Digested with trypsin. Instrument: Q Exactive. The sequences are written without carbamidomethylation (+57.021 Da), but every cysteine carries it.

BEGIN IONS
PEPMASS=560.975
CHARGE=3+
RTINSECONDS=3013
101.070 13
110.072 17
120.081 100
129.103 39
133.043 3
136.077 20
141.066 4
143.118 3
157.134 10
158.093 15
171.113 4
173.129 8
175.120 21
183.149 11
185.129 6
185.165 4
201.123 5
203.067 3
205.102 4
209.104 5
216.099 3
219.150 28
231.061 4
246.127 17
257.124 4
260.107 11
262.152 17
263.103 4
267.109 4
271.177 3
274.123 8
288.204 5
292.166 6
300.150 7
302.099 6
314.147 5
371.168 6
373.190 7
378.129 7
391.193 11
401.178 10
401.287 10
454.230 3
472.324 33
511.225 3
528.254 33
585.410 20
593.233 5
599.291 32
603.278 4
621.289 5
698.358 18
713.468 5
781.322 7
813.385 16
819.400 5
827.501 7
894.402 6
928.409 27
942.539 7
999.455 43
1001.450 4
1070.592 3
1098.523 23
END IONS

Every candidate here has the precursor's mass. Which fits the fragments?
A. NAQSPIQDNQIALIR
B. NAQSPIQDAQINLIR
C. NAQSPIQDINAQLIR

Choose A, NAQSPIQDNQIALIR.

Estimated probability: 99%
What each peak is: {"immonium Q": 101.070, "a2": 158.093, "y1": 175.120, "y2-NH3": 271.177, "y2": 288.204, "b3": 314.147, "b4": 401.178, "y3": 401.287, "y4": 472.324, "y5": 585.410, "y6": 713.468, "y8": 942.539, "y9": 1070.592}
Looks chimeric with: VFDDYKVCIVADDVAHESR (4+), giving y2 262.152, y3 391.193, y4 528.254, y5 599.291, y6 698.358, y7 813.385, y8 928.409, y9 999.455, y10 1098.523